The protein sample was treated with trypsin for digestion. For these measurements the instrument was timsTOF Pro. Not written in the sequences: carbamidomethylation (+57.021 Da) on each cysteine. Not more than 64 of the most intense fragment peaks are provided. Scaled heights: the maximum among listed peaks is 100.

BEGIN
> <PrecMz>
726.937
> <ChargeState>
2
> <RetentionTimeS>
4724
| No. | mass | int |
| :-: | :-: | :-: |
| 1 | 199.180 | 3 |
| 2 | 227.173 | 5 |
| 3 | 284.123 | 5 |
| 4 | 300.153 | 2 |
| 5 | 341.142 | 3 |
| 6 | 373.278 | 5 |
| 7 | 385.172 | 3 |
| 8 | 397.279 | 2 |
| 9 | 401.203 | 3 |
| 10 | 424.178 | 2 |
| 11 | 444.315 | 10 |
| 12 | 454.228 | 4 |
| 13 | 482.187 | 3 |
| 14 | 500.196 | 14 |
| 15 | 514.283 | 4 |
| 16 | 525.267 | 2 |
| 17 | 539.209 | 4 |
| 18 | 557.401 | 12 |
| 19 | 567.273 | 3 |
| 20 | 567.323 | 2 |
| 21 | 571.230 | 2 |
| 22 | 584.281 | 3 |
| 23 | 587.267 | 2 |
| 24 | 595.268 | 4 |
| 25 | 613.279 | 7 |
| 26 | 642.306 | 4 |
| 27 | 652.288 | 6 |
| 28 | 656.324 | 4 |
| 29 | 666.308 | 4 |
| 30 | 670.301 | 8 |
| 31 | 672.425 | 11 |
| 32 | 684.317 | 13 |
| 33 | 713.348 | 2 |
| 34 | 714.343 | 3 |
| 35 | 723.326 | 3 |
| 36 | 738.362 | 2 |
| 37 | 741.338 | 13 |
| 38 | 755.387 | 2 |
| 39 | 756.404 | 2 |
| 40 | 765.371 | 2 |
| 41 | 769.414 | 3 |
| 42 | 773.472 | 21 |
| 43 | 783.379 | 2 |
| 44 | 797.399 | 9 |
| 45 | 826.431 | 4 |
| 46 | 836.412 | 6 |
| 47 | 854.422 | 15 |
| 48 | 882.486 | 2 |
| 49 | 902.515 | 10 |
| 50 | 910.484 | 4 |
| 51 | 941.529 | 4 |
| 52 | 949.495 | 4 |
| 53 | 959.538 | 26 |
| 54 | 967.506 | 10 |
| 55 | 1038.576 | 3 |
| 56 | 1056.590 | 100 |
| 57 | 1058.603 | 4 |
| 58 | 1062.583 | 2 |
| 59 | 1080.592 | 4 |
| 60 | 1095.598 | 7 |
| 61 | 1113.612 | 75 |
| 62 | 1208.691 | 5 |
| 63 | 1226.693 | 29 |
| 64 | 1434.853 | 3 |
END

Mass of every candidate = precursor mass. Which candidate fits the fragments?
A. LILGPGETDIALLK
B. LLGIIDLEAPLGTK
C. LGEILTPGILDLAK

The answer is A. In terms of matched b and y ions, the counts are 13 for A, 4 for B and 2 for C.

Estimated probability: 99%
Marked peaks: 199.180: a2 | 227.173: b2 | 284.123: int PGE | 300.153: int DIA | 341.142: int GPGE | 373.278: y3 | 385.172: int PGET | 397.279: b4 | 401.203: int TDIA | 444.315: y4 | 500.196: int PGETD | 557.401: y5 | 613.279: int PGETDI | 672.425: y6 | 773.472: y7 | 902.515: y8 | 941.529: y9-H2O | 959.538: y9 | 1038.576: y10-H2O | 1056.590: y10 | 1062.583: b11-H2O | 1080.592: b11 | 1095.598: y11-H2O | 1113.612: y11 | 1208.691: y12-H2O | 1226.693: y12